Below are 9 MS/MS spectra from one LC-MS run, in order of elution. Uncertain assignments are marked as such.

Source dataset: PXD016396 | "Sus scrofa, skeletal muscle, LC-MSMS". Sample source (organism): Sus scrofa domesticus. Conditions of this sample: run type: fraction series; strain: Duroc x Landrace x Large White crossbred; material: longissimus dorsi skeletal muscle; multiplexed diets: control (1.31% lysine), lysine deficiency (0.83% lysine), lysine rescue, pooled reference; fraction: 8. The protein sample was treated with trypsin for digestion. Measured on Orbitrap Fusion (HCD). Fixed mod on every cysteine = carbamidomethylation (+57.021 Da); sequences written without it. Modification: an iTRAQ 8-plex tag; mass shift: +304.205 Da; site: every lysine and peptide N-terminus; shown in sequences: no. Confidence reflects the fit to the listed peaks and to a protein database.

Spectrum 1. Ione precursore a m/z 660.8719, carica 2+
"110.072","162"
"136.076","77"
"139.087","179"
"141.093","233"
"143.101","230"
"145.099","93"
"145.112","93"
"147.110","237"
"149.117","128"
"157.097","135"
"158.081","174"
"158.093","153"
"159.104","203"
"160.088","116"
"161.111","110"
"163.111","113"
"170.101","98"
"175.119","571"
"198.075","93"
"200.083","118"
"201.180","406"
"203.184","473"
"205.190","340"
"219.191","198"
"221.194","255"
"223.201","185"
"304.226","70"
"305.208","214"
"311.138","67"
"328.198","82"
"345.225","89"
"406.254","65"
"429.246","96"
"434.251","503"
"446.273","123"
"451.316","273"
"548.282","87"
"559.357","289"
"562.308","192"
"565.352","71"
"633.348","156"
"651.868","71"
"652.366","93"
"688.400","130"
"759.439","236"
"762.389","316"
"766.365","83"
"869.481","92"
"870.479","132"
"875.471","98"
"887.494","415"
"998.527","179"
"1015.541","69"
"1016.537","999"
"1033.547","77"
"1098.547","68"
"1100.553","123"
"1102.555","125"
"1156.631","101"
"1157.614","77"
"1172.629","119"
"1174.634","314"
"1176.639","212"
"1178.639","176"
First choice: EQAELTGLR, probability 0.99
Chemical formula: C49[13C]7H97N16[15N]O19; Neutral mass: 1319.729 Da
Labelled peaks: 175.119 = y1, 345.225 = y3, 446.273 = y4, 559.357 = y5, 688.400 = y6, 759.439 = y7, 887.494 = y8, 434.251 = b1, 562.308 = b2, 633.348 = b3, 762.389 = b4, 875.471 = b5, 1033.547 = b7, 158.093 = y1-NH3, 328.198 = y3-NH3, 429.246 = y4-NH3, 869.481 = y8-H2O, 870.479 = y8-NH3, 1015.541 = b7-H2O, 406.254 = a1, 651.868 = p-H2O^2+, 652.366 = p-NH3^2+

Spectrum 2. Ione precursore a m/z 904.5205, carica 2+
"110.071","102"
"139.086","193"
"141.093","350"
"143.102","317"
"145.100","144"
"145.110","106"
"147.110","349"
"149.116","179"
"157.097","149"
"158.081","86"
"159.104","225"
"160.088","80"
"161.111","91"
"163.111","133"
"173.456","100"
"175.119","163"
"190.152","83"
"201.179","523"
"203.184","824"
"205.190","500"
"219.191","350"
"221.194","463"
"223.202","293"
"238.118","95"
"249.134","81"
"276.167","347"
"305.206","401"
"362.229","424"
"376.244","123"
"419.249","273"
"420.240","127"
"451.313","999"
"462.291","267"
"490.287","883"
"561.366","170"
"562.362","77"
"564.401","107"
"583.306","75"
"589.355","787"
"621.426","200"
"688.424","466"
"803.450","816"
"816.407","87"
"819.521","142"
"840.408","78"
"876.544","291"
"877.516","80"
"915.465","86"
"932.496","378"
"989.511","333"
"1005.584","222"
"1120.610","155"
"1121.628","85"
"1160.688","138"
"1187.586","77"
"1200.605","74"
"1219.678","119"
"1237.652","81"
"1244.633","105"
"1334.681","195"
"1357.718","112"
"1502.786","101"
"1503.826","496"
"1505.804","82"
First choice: GGAVVDEGPTGIK, probability 0.99
Chemical formula: C65[13C]14H134N20[15N]2O25; Neutral mass: 1807.026 Da
Labelled peaks: 451.313 = y1, 564.401 = y2, 621.426 = y3, 819.521 = y5, 876.544 = y6, 1005.584 = y7, 1120.610 = y8, 1219.678 = y9, 362.229 = b1, 419.249 = b2, 490.287 = b3, 589.355 = b4, 688.424 = b5, 803.450 = b6, 932.496 = b7, 989.511 = b8, 1244.633 = b11, 1357.718 = b12, 462.291 = a3, 561.366 = a4

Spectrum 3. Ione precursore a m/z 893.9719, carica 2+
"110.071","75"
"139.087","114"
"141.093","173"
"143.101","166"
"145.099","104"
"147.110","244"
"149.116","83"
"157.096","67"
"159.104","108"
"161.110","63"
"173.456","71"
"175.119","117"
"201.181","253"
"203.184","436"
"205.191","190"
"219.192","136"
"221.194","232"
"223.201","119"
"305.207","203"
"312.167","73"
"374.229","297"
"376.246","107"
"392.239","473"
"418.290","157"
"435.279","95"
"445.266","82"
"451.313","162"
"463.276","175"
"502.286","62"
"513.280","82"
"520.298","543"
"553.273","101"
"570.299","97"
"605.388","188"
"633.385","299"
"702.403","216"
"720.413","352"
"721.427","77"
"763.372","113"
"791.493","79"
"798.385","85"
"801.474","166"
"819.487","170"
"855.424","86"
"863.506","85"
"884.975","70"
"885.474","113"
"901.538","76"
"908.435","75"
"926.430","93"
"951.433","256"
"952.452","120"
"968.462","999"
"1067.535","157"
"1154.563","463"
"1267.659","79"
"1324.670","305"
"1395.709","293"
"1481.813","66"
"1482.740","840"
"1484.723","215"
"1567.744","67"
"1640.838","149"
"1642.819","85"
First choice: SAGISVPGPM(ox)GPSGPR, probability 0.70; or SAGISVP(ox)GPMGPSGPR, probability 0.25
Positional isomers that this scan does not fully resolve.
Neutral mass: 1785.929 Da
Labelled peaks (top candidate): 175.119 = y1, 513.280 = y5, 570.299 = y6, 968.462 = y10, 1067.535 = y11, 1154.563 = y12, 1267.659 = y13, 1324.670 = y14, 1395.709 = y15, 392.239 = b1, 463.276 = b2, 520.298 = b3, 633.385 = b4, 720.413 = b5, 819.487 = b6, 312.167 = y3-NH3, 553.273 = y6-NH3, 951.433 = y10-NH3, 445.266 = b2-H2O, 502.286 = b3-H2O, 702.403 = b5-H2O, 801.474 = b6-H2O, 435.279 = a2, 605.388 = a4, 791.493 = a6, 884.975 = p-H2O^2+, 885.474 = p-NH3^2+

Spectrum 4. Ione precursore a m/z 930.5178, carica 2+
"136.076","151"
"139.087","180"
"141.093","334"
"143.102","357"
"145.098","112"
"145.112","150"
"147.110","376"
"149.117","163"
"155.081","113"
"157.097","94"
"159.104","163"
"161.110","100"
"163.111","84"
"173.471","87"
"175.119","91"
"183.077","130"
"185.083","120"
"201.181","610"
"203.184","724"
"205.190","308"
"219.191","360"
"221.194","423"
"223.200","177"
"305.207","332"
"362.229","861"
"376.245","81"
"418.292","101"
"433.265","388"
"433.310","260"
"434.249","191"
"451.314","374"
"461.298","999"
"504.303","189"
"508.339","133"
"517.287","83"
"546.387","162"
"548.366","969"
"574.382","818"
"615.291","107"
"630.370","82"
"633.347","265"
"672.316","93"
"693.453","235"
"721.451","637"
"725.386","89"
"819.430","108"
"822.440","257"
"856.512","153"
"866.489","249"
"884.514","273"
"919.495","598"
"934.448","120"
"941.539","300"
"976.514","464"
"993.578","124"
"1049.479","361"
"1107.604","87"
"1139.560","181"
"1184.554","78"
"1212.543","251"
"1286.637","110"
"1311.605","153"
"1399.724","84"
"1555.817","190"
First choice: GVLFYGPPGCGK, probability 0.99
Chemical formula: C72[13C]14H134N20[15N]2O21S; Neutral mass: 1859.021 Da
Labelled peaks: 451.314 = y1, 508.339 = y2, 725.386 = y4, 822.440 = y5, 919.495 = y6, 976.514 = y7, 1139.560 = y8, 1286.637 = y9, 1399.724 = y10, 362.229 = b1, 461.298 = b2, 574.382 = b3, 721.451 = b4, 884.514 = b5, 941.539 = b6, 866.489 = b5-H2O, 433.310 = a2, 546.387 = a3, 693.453 = a4, 856.512 = a5, 136.076 = Imm-Y

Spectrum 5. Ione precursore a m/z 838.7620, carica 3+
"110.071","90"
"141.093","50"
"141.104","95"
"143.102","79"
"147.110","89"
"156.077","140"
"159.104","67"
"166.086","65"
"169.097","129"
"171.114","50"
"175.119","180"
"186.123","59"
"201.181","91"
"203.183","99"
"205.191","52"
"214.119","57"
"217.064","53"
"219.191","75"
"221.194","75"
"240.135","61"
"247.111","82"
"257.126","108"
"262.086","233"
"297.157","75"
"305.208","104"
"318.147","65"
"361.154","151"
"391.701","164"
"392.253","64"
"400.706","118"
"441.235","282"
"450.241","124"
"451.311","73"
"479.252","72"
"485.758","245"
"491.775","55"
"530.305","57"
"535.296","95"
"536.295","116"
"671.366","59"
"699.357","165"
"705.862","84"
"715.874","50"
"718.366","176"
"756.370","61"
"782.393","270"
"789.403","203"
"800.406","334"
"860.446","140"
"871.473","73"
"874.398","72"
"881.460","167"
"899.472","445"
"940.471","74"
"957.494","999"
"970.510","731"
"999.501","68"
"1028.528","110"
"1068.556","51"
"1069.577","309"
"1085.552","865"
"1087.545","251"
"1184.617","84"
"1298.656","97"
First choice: SGSYTVAVM(ox)NVGAPAAGMNAAVR, probability 0.99
Chemical formula: C99[13C]7H176N31[15N]O34S2; Neutral mass: 2513.264 Da
Labelled peaks: 175.119 = y1, 530.305 = y5, 718.366 = y7, 789.403 = y8, 860.446 = y9, 957.494 = y10, 479.252 = y10^2+, 1028.528 = y11, 1085.552 = y12, 1184.617 = y13, 1298.656 = y14, 536.295 = b3, 699.357 = b4, 800.406 = b5, 899.472 = b6, 970.510 = b7, 1069.577 = b8, 940.471 = y10-NH3, 782.393 = b5-H2O, 881.460 = b6-H2O, 671.366 = a4, 169.097 = AP internal, 171.114 = VA internal, 186.123 = NV-CO internal, 214.119 = NV internal, 240.135 = APA internal, 247.111 = VM(ox) internal, 262.086 = M(ox)N internal, 297.157 = GAPA internal, 318.147 = AVM(ox) internal, 361.154 = VM(ox)N internal

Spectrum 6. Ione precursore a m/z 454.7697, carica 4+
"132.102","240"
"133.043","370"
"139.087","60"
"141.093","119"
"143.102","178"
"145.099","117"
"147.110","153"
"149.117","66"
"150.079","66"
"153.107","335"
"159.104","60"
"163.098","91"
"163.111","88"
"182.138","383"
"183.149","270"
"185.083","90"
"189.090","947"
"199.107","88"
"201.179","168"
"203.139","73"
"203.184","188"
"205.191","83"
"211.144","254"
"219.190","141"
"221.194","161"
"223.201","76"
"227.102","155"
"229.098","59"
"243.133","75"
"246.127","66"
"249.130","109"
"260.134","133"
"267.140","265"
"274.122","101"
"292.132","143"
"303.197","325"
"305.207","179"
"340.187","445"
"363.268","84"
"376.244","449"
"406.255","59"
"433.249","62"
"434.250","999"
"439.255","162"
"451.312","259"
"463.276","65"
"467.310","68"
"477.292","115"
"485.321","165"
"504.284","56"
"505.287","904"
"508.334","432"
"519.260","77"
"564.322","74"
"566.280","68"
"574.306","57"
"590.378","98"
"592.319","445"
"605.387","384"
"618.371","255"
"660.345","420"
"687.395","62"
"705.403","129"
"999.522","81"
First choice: EPEPLEVLPGK, probability 0.99
Chemical formula: C69[13C]14H138N18[15N]2O24; Neutral mass: 1815.050 Da
Labelled peaks: 451.312 = y1, 508.334 = y2, 605.387 = y3, 303.197 = y3^2+, 434.250 = b1, 660.345 = b3, 999.522 = b6, 406.255 = a1, 566.280 = PEPLE internal

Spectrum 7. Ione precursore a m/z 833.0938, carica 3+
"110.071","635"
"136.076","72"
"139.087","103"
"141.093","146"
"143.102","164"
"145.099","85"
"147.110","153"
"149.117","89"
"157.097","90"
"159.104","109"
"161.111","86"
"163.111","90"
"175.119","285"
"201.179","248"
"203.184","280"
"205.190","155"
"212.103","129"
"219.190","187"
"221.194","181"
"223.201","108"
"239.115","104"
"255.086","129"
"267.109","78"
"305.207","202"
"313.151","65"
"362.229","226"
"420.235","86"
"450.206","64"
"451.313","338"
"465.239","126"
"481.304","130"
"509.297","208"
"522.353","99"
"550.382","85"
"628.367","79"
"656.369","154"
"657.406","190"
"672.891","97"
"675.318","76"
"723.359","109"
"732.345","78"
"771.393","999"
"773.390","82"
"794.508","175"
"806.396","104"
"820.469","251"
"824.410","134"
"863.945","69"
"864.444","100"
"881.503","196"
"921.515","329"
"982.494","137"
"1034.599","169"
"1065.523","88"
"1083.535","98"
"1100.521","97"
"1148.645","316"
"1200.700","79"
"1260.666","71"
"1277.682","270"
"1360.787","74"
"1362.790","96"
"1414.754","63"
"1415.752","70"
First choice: GFFDPNTHENLTYGQLLAR, probability 0.99
Chemical formula: C106[13C]7H169N30[15N]O33; Neutral mass: 2496.260 Da
Labelled peaks: 175.119 = y1, 657.406 = y6, 820.469 = y7, 921.515 = y8, 1034.599 = y9, 1148.645 = y10, 1277.682 = y11, 1414.754 = y12, 863.945 = y15^2+, 362.229 = b1, 509.297 = b2, 656.369 = b3, 771.393 = b4, 982.494 = b6, 1083.535 = b7, 675.318 = b9^2+, 732.345 = b10^2+, 1260.666 = y11-NH3, 1065.523 = b7-H2O, 481.304 = a2, 628.367 = a3, 212.103 = PN internal, 239.115 = TH internal, 267.109 = HE internal, 313.151 = PNT internal, 450.206 = PNTH internal, 110.071 = Imm-H, 136.076 = Imm-Y, 864.444 = y15^2+ isotope, 1415.752 = y12 isotope

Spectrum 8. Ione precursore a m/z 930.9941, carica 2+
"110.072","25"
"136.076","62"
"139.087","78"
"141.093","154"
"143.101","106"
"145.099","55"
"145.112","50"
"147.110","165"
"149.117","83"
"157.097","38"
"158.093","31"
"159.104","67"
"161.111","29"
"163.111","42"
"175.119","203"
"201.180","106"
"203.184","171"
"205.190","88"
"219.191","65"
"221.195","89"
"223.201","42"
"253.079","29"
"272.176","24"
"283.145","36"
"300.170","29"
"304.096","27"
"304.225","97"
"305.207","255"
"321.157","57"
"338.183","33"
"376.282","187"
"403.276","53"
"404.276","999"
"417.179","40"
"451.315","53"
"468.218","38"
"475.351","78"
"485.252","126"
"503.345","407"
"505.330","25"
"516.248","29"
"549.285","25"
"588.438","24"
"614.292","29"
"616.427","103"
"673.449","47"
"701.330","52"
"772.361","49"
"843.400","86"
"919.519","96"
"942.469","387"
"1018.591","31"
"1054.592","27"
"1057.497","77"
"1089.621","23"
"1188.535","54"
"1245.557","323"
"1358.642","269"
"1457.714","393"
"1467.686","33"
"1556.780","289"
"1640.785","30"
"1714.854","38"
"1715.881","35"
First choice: VVIGMDVAASEFYR, probability 0.99
Chemical formula: C77[13C]7H133N20[15N]O24S; Neutral mass: 1859.974 Da
Labelled peaks: 175.119 = y1, 338.183 = y2, 485.252 = y3, 614.292 = y4, 701.330 = y5, 772.361 = y6, 843.400 = y7, 942.469 = y8, 1057.497 = y9, 1188.535 = y10, 1245.557 = y11, 1358.642 = y12, 1457.714 = y13, 404.276 = b1, 503.345 = b2, 616.427 = b3, 673.449 = b4, 919.519 = b6, 1018.591 = b7, 1089.621 = b8, 158.093 = y1-NH3, 321.157 = y2-NH3, 468.218 = y3-NH3, 376.282 = a1, 475.351 = a2, 588.438 = a3, 304.096 = GMD internal, 417.179 = IGMD internal, 136.076 = Imm-Y

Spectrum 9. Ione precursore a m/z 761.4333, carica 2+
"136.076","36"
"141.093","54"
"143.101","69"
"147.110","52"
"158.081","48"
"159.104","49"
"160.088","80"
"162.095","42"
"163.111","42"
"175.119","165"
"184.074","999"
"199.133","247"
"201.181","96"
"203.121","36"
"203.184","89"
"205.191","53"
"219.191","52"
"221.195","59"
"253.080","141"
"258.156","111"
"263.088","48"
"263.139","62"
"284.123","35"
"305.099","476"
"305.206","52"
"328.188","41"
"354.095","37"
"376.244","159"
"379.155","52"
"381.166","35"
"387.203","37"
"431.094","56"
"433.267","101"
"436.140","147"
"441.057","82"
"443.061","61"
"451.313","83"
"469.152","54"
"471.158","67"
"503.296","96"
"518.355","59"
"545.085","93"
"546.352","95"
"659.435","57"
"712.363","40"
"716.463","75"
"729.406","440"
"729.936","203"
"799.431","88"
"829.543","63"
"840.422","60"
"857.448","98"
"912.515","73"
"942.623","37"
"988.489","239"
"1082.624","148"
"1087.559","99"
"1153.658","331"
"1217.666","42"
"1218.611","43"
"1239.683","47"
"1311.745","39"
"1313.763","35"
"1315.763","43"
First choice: AGLLGLLEEM(ox)R, probability 0.90
Chemical formula: C59[13C]7H116N17[15N]O20S; Neutral mass: 1520.852 Da
Labelled peaks: 175.119 = y1, 376.244 = b1, 433.267 = b2, 546.352 = b3, 659.435 = b4, 716.463 = b5, 829.543 = b6, 942.623 = b7, 258.156 = y2-CH4SO, 799.431 = y7-CH4SO, 912.515 = y8-CH4SO, 518.355 = a3